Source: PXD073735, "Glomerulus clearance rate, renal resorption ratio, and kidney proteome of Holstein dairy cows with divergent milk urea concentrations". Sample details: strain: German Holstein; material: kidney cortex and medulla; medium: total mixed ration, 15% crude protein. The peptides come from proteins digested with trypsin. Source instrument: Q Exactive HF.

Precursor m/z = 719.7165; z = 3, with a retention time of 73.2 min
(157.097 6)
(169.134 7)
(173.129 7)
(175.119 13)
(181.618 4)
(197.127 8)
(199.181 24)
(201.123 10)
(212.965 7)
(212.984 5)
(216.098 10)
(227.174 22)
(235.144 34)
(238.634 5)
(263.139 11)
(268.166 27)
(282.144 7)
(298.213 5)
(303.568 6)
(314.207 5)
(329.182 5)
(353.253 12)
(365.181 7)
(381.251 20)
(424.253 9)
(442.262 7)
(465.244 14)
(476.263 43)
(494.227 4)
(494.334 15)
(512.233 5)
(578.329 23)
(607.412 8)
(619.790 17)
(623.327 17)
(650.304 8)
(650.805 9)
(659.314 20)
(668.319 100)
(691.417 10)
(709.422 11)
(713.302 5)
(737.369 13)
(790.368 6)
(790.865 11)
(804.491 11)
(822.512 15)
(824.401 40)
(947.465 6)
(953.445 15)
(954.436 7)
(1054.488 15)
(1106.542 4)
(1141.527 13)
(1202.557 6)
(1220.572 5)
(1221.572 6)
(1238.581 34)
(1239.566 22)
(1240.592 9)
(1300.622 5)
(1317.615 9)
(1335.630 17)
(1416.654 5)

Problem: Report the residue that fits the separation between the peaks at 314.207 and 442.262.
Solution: Difference 128.055, in line with glutamine (Q) (residue mass 128.059).

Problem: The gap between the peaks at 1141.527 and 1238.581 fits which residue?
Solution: The match is proline (P): gap 97.054, residue mass 97.053.

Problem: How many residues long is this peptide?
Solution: 20 residues.

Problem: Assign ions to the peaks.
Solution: 175.119 is y1, 476.263 is y4, 238.634 is y4^2, 623.327 is y5, 737.369 is y6, 824.401 is y7, 953.445 is y8, 1054.488 is y9, 1141.527 is y10, 1238.581 is y11, 619.790 is y11^2, 1335.630 is y12, 668.319 is y12^2, 227.174 is b2, 314.207 is b3, 442.262 is b4, 709.422 is b7, 822.512 is b8, 1220.572 is y11-18, 1317.615 is y12-18, 659.314 is y12-18^2, 424.253 is b4-18, 691.417 is b7-18, 804.491 is b8-18, 199.181 is a2, 169.134 is int PV-28, 173.129 is int LS-28, 197.127 is int PV, 201.123 is int LS, 216.098 is int SQ, 268.166 is int PVA, 282.144 is int PPS, 329.182 is int LSQ, 381.251 is int PVAL, 512.233 is int PPSTE, 1221.572 is y11-18 isotope

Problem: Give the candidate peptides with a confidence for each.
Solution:
1. LLSQPVALPPSTESNFPGFR, 99%

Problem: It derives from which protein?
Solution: Chromosome 3 C1orf50 homolog (C3H1orf50, F1MZT6), residues 188 to 207.

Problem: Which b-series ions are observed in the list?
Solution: b2, b3, b4, b7 and b8.